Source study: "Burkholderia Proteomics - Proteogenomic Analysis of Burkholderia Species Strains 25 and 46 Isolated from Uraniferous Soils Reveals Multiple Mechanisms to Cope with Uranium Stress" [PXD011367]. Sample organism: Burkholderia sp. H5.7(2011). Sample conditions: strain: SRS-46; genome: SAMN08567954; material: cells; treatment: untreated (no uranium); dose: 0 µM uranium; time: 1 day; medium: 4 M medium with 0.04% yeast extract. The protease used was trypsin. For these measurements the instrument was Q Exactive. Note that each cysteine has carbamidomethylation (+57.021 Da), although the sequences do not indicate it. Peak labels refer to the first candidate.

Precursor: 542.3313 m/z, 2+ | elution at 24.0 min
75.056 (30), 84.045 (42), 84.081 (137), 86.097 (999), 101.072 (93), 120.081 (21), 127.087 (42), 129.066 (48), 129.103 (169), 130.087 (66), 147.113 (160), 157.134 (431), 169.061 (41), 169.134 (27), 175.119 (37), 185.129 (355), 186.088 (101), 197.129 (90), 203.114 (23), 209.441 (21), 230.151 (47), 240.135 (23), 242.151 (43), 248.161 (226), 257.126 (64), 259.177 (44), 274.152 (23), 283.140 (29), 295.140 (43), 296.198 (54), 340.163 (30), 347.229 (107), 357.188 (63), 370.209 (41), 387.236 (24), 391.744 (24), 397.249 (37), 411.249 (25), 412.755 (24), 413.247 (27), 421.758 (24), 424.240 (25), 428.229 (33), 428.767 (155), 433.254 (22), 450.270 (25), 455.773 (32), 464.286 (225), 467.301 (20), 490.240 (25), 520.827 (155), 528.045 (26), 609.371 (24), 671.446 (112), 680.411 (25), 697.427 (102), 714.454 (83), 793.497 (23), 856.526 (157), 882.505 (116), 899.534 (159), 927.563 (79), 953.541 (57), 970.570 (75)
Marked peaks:
ion	m/z
y1	147.113
y2	248.161
y3	347.229
y6	714.454
y7^2	421.758
y8	899.534
y8^2	450.270
y9	970.570
b2	185.129
b3	242.151
b4	370.209
y1-18	129.103
y1-17	130.087
y2-18	230.151
y6-17	697.427
y7-18^2	412.755
y7-17^2	413.247
y8-17	882.505
y9-17	953.541
a2	157.134
int AG	129.066
int PV-28	169.134
int GQ	186.088
int PV	197.129
int AGQ	257.126
int PVV	296.198
int GQK[Carbamyl]	357.188
int AGQK[Carbamyl]	428.229
int K[Carbamyl]PVV	467.301
imm Q-17	84.045
imm K-17	84.081
imm L/I	86.097
imm Q	101.072
Call: IAGQK[Carbamyl]PVVTK
Posterior probability: 0.85
Modifications: carbamylation on K5
Formula: C48H86N14O14
Intensity explained: 72%
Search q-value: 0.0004
Measured neutral mass: 1082.648 Da
Residues the ladder does not order: K5-V7